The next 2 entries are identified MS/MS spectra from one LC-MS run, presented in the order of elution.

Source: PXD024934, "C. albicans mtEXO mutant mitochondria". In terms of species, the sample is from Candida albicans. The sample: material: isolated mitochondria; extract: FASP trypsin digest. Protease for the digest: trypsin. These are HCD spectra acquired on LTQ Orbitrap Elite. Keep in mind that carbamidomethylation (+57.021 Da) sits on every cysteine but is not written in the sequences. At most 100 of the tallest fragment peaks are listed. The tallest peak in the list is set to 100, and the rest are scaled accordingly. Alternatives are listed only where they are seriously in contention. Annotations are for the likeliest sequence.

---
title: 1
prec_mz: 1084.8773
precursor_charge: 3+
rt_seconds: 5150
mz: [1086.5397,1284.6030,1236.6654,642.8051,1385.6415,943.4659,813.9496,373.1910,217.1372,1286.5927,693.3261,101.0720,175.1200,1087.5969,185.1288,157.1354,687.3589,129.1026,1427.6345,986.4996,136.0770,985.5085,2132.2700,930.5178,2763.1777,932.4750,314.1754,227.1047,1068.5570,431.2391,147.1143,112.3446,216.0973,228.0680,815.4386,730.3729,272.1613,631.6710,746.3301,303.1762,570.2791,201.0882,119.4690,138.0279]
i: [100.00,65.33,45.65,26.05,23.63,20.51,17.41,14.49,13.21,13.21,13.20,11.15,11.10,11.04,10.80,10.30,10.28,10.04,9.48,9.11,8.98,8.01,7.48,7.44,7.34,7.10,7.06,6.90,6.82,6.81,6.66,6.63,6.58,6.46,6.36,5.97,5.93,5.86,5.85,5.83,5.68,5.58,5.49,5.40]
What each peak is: 101.0720 Q immonium, 157.1354 a2, 175.1200 y1, 185.1288 b2, 272.1613 internal TGI, 303.1762 y2, 314.1754 b3, 431.2391 y3, 642.8051 y10^2, 687.3589 y5, 693.3261 y11^2, 943.4659 y7, 1284.6030 y10, 1385.6415 y11
Assignment: IAETGIDETGKPLDSNLLTPEDQQQQQQR (high)
Bonds covered: 9 of 28; Observed mass: 3251.610 Da

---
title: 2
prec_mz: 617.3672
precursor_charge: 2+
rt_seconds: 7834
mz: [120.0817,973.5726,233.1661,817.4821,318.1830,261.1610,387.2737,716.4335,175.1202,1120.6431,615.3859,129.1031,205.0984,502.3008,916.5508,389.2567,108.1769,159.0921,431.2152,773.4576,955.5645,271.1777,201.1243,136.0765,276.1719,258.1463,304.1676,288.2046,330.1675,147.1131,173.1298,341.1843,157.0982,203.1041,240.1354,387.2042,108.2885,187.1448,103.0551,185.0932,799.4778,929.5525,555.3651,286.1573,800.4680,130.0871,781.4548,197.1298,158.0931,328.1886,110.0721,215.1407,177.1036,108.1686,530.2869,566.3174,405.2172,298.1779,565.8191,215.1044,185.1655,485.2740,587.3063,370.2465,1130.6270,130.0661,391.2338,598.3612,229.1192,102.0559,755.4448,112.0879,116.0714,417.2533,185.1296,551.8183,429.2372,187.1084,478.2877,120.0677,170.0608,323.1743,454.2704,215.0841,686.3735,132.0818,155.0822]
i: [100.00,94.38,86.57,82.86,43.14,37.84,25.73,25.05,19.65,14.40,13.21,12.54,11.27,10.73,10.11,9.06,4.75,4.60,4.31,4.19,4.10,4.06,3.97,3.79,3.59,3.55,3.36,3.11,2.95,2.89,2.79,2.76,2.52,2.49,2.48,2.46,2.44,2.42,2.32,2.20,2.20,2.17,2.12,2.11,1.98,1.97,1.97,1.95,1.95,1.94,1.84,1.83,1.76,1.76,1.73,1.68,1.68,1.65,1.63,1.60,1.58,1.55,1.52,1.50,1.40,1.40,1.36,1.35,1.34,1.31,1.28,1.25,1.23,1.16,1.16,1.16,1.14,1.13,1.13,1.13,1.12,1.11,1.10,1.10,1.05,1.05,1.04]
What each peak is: 112.0879 R-17 immonium, 120.0817 F immonium, 129.1031 internal GV-28, 157.0982 internal GV, 158.0931 y1-17, 173.1298 internal VT-28, 175.1202 y1, 177.1036 internal FG-28, 185.0932 internal TT-18, 187.1084 internal DV-28, 187.1448 internal TL-28, 197.1298 internal TL-18, 201.1243 internal VT, 203.1041 internal TT, 205.0984 internal FG, 215.1044 internal DV, 215.1407 internal TL, 229.1192 internal LD, 233.1661 a2, 240.1354 internal GVT-18, 258.1463 internal GVT, 261.1610 b2, 271.1777 y2-17, 288.2046 y2, 304.1676 internal FGV, 318.1830 b3, 328.1886 internal LDV, 330.1675 internal TLD, 370.2465 y3-17, 387.2737 y3, 389.2567 a4, 405.2172 internal FGVT, 417.2533 b4, 429.2372 internal TLDV, 431.2152 internal TTLD, 478.2877 y9-18^2, 485.2740 y4-17, 502.3008 y4, 551.8183 y10-18^2, 598.3612 y5-17, 615.3859 y5, 716.4335 y6, 799.4778 y7-18, 817.4821 y7, 916.5508 y8, 955.5645 y9-18, 973.5726 y9, 1120.6431 y10
Assignment: LFGVTTLDVLR (very high)
Bonds covered: 10 of 10; Observed mass: 1232.720 Da